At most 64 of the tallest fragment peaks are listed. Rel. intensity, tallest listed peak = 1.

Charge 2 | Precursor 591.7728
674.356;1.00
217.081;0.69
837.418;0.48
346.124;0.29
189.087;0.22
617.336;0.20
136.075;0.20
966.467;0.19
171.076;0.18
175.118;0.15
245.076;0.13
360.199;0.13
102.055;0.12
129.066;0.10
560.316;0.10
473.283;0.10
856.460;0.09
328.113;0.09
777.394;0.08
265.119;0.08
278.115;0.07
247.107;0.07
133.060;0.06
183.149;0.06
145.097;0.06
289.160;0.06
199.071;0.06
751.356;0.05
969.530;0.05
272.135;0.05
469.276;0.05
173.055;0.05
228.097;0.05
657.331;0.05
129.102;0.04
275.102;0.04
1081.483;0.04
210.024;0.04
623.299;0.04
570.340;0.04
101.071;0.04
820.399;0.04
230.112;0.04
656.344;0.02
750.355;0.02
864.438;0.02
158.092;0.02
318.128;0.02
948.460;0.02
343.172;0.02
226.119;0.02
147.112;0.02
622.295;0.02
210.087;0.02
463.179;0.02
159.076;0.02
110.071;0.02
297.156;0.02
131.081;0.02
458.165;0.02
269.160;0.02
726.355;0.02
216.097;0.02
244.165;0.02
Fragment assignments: {"175.118": "y1 +R", "289.160": "y2 +N", "360.199": "y3 +A", "473.283": "y4 +L", "560.316": "y5 +S", "617.336": "y6 +G", "674.356": "y7 +G", "837.418": "y8 +Y", "966.467": "y9 +E", "1081.483": "y10 +D", "217.081": "b2 +TD", "346.124": "b3 +E", "158.092": "y1-NH3", "272.135": "y2-NH3", "343.172": "y3-NH3", "656.344": "y7-H2O", "657.331": "y7-NH3", "820.399": "y8-NH3", "948.460": "y9-H2O", "199.071": "b2-H2O", "328.113": "b3-H2O", "189.087": "a2", "318.128": "a3", "245.076": "DE internal", "278.115": "YGG internal", "102.055": "imm E", "136.075": "imm Y"}
Candidate peptides: {"TDEYGGSLANR": "near certain, 99%"}
Modified residues: none | Chemical formula: C48H75N15O20 | Precursor mass error: -0.2 ppm | Explained intensity: 74% | Backbone bonds with an ion: 10 of 10 | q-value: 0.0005 | Observed mass: 1181.531 Da | Order not shown by the fragments: none

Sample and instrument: For digestion, trypsin was used. Instrument = Q Exactive.